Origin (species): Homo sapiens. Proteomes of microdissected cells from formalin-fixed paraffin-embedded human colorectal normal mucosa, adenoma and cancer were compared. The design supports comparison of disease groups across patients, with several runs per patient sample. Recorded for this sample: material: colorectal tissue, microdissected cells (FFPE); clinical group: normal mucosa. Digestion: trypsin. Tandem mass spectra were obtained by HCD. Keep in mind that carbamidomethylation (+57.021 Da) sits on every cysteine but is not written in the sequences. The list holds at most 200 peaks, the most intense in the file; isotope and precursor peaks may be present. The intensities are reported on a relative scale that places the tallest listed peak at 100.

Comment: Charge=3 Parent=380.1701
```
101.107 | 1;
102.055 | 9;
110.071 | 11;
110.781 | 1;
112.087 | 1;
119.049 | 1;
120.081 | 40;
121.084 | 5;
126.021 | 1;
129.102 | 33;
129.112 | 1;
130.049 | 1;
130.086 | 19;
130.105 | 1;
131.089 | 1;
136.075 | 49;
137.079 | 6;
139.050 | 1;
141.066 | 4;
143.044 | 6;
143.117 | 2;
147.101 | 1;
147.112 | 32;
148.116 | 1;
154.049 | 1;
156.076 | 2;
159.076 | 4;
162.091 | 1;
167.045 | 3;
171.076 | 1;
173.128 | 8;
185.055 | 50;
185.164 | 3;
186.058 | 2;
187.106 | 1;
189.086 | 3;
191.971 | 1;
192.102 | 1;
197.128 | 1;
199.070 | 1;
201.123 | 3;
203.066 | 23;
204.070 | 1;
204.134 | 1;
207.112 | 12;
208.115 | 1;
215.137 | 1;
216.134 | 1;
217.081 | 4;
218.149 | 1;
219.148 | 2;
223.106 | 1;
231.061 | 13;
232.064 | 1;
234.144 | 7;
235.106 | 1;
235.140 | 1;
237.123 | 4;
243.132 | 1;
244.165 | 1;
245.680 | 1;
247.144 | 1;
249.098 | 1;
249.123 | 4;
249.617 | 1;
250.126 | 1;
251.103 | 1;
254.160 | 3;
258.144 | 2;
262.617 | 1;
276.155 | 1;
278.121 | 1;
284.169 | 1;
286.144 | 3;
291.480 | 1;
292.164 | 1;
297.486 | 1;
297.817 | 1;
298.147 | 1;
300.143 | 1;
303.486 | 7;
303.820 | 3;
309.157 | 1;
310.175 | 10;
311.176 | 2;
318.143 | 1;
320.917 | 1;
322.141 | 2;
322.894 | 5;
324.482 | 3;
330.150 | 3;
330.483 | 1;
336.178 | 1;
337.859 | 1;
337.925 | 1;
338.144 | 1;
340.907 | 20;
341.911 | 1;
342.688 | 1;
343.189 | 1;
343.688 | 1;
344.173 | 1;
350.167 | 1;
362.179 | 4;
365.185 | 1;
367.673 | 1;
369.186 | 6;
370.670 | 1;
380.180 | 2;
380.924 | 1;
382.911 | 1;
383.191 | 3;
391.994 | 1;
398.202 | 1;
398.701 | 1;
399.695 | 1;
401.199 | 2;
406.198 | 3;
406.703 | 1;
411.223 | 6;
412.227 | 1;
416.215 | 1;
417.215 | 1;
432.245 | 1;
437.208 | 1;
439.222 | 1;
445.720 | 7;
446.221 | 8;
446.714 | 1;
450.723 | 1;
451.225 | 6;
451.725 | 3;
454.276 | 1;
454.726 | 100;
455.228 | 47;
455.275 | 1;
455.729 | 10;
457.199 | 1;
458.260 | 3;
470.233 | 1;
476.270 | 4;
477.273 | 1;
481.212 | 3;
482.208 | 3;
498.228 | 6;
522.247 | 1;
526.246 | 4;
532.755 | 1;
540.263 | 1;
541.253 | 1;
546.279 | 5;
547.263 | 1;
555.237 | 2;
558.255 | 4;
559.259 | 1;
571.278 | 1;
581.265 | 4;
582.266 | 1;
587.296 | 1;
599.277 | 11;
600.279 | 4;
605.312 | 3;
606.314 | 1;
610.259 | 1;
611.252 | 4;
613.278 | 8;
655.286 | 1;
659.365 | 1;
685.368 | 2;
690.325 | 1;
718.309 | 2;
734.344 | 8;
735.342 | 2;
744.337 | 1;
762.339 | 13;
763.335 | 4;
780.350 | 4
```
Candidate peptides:
- DDPRDETYK [very high]
Modifications: none; Calculated mass: 1137.4938 Da; Error: -4.7 ppm; Explained intensity: 52%; Protein match: E3 ubiquitin-protein ligase ZFP91 (ZFP91, Q96JP5); Organism: Homo sapiens; Measured neutral mass: 1137.488 Da
Interpreted peaks: 101.107 imm K; 102.055 imm E; 112.087 imm R-NH3; 129.102 y1-H2O; 129.112 imm R; 130.086 y1-NH3; 131.089 y1-NH3 M+1; 136.075 imm Y; 137.079 imm Y M+1; 147.112 y1; 148.116 y1 M+1; 203.066 a2; 204.070 a2 M+1; 231.061 b2; 232.064 b2 M+1; 292.164 y2-H2O; 303.486 y7^3; 303.820 y7^3 M+1; 310.175 y2; 311.176 y2 M+1; 369.186 DPR internal; 406.198 y6^2; 406.703 y6^2 M+1; 411.223 y3; 412.227 y3 M+1; 445.720 y7-H2O^2; 454.726 y7^2; 455.228 y7^2 M+1; 455.729 y7^2 M+2; 498.228 PRDE internal; 522.247 y4-H2O; 540.263 y4; 599.277 PRDET internal; 600.279 PRDET internal M+1; 655.286 y5; 762.339 PRDETY internal